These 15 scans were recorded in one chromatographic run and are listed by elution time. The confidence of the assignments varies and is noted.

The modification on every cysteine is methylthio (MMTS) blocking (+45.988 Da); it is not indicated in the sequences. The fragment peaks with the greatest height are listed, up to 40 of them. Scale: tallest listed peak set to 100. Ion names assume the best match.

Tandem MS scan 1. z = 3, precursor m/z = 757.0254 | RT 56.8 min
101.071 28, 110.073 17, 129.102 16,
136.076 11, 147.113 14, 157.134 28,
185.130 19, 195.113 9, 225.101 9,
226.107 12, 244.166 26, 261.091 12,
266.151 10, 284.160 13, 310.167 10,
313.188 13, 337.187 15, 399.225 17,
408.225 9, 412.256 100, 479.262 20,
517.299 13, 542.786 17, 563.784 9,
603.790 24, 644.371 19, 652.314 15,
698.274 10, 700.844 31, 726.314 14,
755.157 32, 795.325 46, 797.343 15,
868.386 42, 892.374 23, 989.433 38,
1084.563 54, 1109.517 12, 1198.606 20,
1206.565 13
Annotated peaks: 147.113 = y1, 412.256 = y4, 1109.517 = y13, 1206.565 = y14, 603.790 = y14 2+, 652.314 = y15 2+, 700.844 = y16 2+, 261.091 = b2, 726.314 = b7, 797.343 = b8, 868.386 = b9, 129.102 = y1-H2O, 266.151 = PPA internal, 337.187 = PPAA internal, 408.225 = PPAAA internal, 479.262 = PPAAAA internal
Suggested sequence: MEEPPAAAAPPPPN(+0.98)GAGGAGDPPAK selected as M+1
Match confidence: likely, 80%
Runners-up: none found

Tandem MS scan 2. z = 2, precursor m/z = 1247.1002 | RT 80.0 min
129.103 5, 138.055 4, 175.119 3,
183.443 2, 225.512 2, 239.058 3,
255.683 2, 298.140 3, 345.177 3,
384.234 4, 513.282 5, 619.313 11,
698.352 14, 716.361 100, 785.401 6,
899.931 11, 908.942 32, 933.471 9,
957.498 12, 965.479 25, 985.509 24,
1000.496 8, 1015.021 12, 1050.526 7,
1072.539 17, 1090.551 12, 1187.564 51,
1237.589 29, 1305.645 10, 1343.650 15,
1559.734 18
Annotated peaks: 933.471 = y8, 1305.645 = y12, 384.234 = b3, 513.282 = b4, 698.352 = b6, 785.401 = b7, 985.509 = b9, 1072.539 = b10, 1187.564 = b11, 1343.650 = b13, 1559.734 = b15, 908.942 = b17 2+, 965.479 = b18 2+, 1015.021 = b19 2+, 1050.526 = b20 2+, 899.931 = b17-H2O 2+, 1237.589 = parent-H2O 2+, 345.177 = TDK internal
Suggested sequence: RLNEGQSSLSN(+0.98)GVTDKELVANEM selected as M+1
Match confidence: probable, 90%
Runners-up: none found

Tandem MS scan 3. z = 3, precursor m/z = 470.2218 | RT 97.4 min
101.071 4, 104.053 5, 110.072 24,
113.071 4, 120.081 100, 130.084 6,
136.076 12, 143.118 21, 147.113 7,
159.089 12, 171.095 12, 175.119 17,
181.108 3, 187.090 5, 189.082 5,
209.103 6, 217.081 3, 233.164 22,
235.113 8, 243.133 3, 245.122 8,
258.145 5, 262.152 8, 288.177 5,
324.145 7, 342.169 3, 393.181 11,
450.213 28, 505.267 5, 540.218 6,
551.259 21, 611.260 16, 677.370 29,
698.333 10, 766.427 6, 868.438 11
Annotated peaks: 175.119 = y1, 262.152 = y2, 450.213 = y4, 551.259 = y5, 698.333 = y6, 868.438 = y8, 217.081 = b2, 540.218 = b4, 611.260 = b5, 245.122 = y2-NH3, 181.108 = HA-CO internal, 209.103 = HA internal, 324.145 = WH internal, 104.053 = Imm-M, 110.072 = Imm-H, 120.081 = Imm-F
Suggested sequence: TDWHAVFTGMSR selected as M+1
Match confidence: confident, 99%
Runners-up: none found

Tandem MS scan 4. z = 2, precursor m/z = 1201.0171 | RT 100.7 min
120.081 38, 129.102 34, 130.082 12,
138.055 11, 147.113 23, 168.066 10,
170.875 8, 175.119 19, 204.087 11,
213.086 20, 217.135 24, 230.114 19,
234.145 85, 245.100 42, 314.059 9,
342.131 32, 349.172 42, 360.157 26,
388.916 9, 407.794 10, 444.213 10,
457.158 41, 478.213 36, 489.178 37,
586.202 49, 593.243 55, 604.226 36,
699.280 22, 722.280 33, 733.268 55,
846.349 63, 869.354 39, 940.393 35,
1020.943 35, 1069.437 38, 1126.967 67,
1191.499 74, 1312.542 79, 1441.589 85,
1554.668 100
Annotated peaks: 147.113 = y1, 234.145 = y2, 349.172 = y3, 478.213 = y4, 593.243 = y5, 722.280 = y6, 869.354 = y7, 940.393 = y8, 1069.437 = y9, 1312.542 = y11, 1441.589 = y12, 1554.668 = y13, 1020.943 = y17 2+, 1126.967 = y19 2+, 360.157 = b3, 604.226 = b5, 733.268 = b6, 846.349 = b7, 129.102 = y1-H2O, 217.135 = a2, 1191.499 = parent-H2O 2+, 213.086 = PD internal, 342.131 = PDE internal, 457.158 = PDED internal, 586.202 = PDEDE internal, 699.280 = PDEDEI internal, 120.081 = Imm-F
Suggested sequence: FPDEDEILEKDEAFEDEDSK selected as M+1
Match confidence: confident, 99%
Runners-up: none found

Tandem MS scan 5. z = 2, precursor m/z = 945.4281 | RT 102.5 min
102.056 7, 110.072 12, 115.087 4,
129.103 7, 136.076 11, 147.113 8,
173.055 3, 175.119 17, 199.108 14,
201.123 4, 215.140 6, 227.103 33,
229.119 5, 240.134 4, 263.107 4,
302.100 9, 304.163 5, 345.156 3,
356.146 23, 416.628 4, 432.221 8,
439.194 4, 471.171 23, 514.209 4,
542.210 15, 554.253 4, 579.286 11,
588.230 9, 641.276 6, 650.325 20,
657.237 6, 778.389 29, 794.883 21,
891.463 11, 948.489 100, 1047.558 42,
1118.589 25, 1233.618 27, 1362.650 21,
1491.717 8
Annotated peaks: 175.119 = y1, 304.163 = y2, 432.221 = y3, 579.286 = y4, 650.325 = y5, 778.389 = y6, 891.463 = y7, 948.489 = y8, 1047.558 = y9, 1118.589 = y10, 1233.618 = y11, 1362.650 = y12, 1491.717 = y13, 794.883 = y14 2+, 173.055 = b2, 302.100 = b3, 657.237 = b6, 199.108 = EP-CO internal, 227.103 = EP internal, 356.146 = EPE internal, 471.171 = PEED internal, 542.210 = PEEDA internal, 641.276 = PEEDAV internal, 102.056 = Imm-E
Suggested sequence: N(+0.98)GEPEEDAVGLQAFQER
Match confidence: confident, 98%
Runners-up: none found

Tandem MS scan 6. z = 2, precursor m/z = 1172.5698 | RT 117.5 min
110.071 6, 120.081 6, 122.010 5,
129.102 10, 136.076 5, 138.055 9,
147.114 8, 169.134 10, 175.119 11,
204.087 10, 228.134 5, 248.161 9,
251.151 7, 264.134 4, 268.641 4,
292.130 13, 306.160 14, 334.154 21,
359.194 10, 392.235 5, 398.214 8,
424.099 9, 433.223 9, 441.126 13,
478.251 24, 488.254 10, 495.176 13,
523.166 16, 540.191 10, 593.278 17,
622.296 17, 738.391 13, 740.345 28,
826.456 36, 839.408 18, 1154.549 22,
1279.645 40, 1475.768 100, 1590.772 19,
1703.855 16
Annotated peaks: 175.119 = y1, 488.254 = y4, 826.456 = y7, 1279.645 = y12, 1475.768 = y14, 738.391 = y14 2+, 1590.772 = y15, 1703.855 = y16, 292.130 = b2, 441.126 = b3, 540.191 = b4, 424.099 = b3-NH3, 523.166 = b4-NH3, 264.134 = a2, 622.296 = PNGQPQ internal, 136.076 = Imm-Y
Suggested sequence: QYCVVLDPVGPNGQPQLGQQR selected as M+2
Match confidence: confident, 99%
Runners-up: none found

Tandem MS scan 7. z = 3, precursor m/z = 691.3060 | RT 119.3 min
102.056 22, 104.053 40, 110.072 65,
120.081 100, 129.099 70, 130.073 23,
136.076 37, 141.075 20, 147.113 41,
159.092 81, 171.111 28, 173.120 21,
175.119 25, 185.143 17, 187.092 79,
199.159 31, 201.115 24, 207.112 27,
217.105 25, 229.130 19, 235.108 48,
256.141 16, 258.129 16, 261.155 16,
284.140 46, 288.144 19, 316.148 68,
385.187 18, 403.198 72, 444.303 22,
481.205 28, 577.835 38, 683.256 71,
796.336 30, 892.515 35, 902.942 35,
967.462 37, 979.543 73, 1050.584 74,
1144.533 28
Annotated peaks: 147.113 = y1, 261.155 = y2, 683.256 = y6, 796.336 = y7, 1144.533 = b10, 385.187 = b7-H2O 2+, 102.056 = Imm-E, 104.053 = Imm-M
Suggested sequence: GEEITKEEIDMLSDACNK selected as M+1
Match confidence: likely, 75%
Runners-up: none found

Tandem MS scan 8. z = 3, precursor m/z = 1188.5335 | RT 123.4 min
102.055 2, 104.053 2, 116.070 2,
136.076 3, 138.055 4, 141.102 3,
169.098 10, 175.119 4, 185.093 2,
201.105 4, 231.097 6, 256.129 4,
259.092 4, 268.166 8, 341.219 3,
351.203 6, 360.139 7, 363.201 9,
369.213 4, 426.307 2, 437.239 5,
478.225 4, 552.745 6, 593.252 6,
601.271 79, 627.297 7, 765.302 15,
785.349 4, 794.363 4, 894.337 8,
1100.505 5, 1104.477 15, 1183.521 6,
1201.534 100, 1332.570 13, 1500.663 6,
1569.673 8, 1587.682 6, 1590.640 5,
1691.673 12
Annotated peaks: 175.119 = y1, 363.201 = y3, 478.225 = y4, 593.252 = y5, 765.302 = y7, 894.337 = y8, 1104.477 = y10, 552.745 = y10 2+, 1201.534 = y11, 601.271 = y11 2+, 1332.570 = y12, 1590.640 = y14, 341.219 = b4, 1100.505 = b11, 1500.663 = b15, 1587.682 = b16, 1183.521 = y11-H2O, 1569.673 = b16-H2O, 185.093 = P(+15.99)A internal, 231.097 = TE internal, 259.092 = EE internal, 360.139 = TEE internal, 437.239 = PPLE internal, 102.055 = Imm-E, 104.053 = Imm-M
Suggested sequence: LGLGIDEDDTAAEEASP(+15.99)AVTEEMPPLEGDDDTSR selected as M+2
Match confidence: probable, 90%
Runners-up: none found

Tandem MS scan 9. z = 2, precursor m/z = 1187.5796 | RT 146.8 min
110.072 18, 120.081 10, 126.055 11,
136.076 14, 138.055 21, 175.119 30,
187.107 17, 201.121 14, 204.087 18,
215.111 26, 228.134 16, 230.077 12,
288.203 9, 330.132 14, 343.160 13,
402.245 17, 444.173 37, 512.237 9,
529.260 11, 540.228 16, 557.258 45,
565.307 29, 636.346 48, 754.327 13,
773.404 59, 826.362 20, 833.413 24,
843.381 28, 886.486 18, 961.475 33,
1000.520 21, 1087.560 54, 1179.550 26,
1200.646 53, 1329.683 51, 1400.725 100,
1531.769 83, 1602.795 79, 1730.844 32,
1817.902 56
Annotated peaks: 175.119 = y1, 288.203 = y2, 402.245 = y3, 565.307 = y4, 636.346 = y5, 773.404 = y6, 886.486 = y7, 1000.520 = y8, 1087.560 = y9, 1200.646 = y10, 1329.683 = y11, 1400.725 = y12, 1531.769 = y13, 1602.795 = y14, 1730.844 = y15, 1817.902 = y16, 330.132 = b3, 444.173 = b4, 557.258 = b5, 843.381 = b8, 540.228 = b5-NH3, 754.327 = b7-H2O, 826.362 = b8-NH3, 187.107 = a2, 529.260 = a5, 201.121 = LS internal, 228.134 = NL internal, 230.077 = DN internal, 343.160 = DNL internal, 110.072 = Imm-H, 136.076 = Imm-Y
Suggested sequence: N(+0.98)VDNLSQAMAELSNLHAYNLR
Match confidence: probable, 95%
Runners-up: none found

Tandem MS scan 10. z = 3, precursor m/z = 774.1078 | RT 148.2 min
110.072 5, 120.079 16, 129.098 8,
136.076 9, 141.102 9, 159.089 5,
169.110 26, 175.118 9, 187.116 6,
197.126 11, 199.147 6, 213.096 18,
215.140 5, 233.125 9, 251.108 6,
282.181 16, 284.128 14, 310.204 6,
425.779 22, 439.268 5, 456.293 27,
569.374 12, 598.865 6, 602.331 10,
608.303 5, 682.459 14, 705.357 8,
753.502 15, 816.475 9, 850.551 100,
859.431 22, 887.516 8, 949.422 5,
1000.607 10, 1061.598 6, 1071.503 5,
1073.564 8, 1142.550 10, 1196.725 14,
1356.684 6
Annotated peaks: 175.118 = y1, 456.293 = y4, 569.374 = y5, 682.459 = y6, 753.502 = y7, 850.551 = y8, 425.779 = y8 2+, 215.140 = b2, 816.475 = b9, 1073.564 = b12, 1356.684 = b15, 439.268 = y4-NH3, 197.126 = b2-H2O, 282.181 = ALP internal
Suggested sequence: LTPGPPPGVAADPDALPALLPALR selected as M+1
Match confidence: probable, 90%
Runners-up: none found

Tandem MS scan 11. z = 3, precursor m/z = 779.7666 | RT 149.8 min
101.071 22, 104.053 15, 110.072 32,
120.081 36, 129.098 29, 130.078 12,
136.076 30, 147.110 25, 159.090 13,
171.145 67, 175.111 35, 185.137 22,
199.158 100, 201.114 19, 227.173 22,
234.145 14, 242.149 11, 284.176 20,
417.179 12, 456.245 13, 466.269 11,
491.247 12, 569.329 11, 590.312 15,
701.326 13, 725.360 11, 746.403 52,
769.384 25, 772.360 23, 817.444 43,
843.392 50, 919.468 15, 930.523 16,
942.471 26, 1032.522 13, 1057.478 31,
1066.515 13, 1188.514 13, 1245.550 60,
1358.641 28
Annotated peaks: 147.110 = y1, 491.247 = y4, 590.312 = y5, 746.403 = y7, 817.444 = y8, 930.523 = y9, 227.173 = b2, 456.245 = b5, 569.329 = b6, 242.149 = LAG internal, 101.071 = Imm-Q
Suggested sequence: IIGDGLPNANTVQLLAGVVDQTK selected as M+1
Match confidence: probable, 90%
Runners-up: none found

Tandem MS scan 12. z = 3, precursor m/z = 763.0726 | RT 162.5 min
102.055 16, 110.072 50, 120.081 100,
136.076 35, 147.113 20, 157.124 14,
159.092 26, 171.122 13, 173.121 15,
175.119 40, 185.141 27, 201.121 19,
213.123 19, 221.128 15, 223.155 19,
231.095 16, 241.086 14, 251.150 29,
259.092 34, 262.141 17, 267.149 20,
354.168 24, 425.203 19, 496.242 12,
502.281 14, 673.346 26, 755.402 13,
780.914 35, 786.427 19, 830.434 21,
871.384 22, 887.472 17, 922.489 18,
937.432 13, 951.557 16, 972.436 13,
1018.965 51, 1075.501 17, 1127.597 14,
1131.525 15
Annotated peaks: 147.113 = y1, 262.141 = y2, 1127.597 = y10, 673.346 = y12 2+, 780.914 = y14 2+, 830.434 = y15 2+, 922.489 = y17 2+, 259.092 = b2, 241.086 = b2-H2O, 354.168 = b3-H2O, 425.203 = b4-H2O, 496.242 = b5-H2O, 102.055 = a1, 231.095 = a2, 110.072 = Imm-H, 120.081 = Imm-F
Suggested sequence: EELAALVSQAFTHTSQVLVDK selected as M+1
Match confidence: probable, 90%
Runners-up: none found

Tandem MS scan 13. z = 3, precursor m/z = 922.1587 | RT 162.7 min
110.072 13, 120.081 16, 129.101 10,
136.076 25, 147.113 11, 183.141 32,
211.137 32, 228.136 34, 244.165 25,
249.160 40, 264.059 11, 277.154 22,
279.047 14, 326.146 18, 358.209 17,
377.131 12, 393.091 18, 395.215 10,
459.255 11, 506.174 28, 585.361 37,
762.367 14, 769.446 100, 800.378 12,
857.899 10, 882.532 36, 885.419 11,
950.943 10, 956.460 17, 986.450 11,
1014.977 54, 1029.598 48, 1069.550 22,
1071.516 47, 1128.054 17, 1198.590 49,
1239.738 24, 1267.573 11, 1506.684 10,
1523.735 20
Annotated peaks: 147.113 = y1, 585.361 = y5, 769.446 = y7, 882.532 = y8, 1029.598 = y9, 1239.738 = y11, 277.154 = b2, 885.419 = b7, 956.460 = b8, 1069.550 = b9, 1198.590 = b10, 1523.735 = b13, 762.367 = b13 2+, 129.101 = y1-H2O, 1506.684 = b13-NH3, 249.160 = a2, 326.146 = PNN internal, 110.072 = Imm-H, 120.081 = Imm-F, 136.076 = Imm-Y
Suggested sequence: YIIDGWHAIEPNNPLFLPSPLLDK selected as M+2
Match confidence: probable, 90%
Runners-up: none found

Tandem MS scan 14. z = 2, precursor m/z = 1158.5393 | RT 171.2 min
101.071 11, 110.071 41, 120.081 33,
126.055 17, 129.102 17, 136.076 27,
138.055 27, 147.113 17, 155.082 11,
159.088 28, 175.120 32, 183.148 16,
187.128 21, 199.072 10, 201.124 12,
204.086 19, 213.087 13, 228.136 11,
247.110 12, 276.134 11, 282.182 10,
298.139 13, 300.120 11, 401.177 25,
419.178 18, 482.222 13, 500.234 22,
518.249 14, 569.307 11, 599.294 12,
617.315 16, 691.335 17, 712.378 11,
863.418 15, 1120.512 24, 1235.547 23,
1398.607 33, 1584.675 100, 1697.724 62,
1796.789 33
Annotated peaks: 175.120 = y1, 691.335 = y6, 863.418 = y8, 1120.512 = y10, 1235.547 = y11, 1398.607 = y12, 1584.675 = y14, 419.178 = b4, 518.249 = b5, 617.315 = b6, 300.120 = b3-H2O, 500.234 = b5-H2O, 599.294 = b6-H2O, 712.378 = b7-H2O, 201.124 = TV internal, 228.136 = VQ internal, 101.071 = Imm-Q, 136.076 = Imm-Y
Suggested sequence: TTDTVVLGEYDQETASSDVQR selected as M+2
Match confidence: confident, 99%
Runners-up: none found

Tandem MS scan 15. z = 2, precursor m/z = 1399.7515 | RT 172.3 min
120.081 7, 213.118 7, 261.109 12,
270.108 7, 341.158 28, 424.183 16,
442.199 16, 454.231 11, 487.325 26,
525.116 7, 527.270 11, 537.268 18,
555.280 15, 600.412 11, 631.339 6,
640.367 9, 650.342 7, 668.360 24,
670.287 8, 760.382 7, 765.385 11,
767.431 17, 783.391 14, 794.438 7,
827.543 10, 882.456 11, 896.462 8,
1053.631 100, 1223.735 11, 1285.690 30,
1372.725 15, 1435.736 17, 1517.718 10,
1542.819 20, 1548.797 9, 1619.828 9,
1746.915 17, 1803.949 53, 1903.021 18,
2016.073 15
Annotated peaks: 487.325 = y5, 600.412 = y6, 827.543 = y8, 1053.631 = y10, 1223.735 = y12, 1372.725 = y13, 1542.819 = y15, 1746.915 = y17, 1803.949 = y18, 1903.021 = y19, 2016.073 = y20, 1285.690 = y26 2+, 783.391 = b8, 896.462 = b9, 765.385 = b8-H2O, 270.108 = PN(+0.98)G internal, 454.231 = IPEN internal, 555.280 = PN(+0.98)GATI internal, 120.081 = Imm-F
Suggested sequence: DIPN(+0.98)GATILVGGFGLCGIPENLIGGLLK
Match confidence: probable, 90%
Runners-up: none found

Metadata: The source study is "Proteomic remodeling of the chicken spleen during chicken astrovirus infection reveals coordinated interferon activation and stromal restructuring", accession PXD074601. Sample origin: Gallus gallus. Spleen homogenized in SDS buffer, FASP digestion with trypsin/LysC after TCEP reduction and MMTS alkylation; nanoAcquity UPLC RP-18 160 min gradient, Q Exactive, data-dependent top-12 MS/MS, label-free quantification. The protein sample was treated with trypsin for digestion. Source instrument: Q Exactive.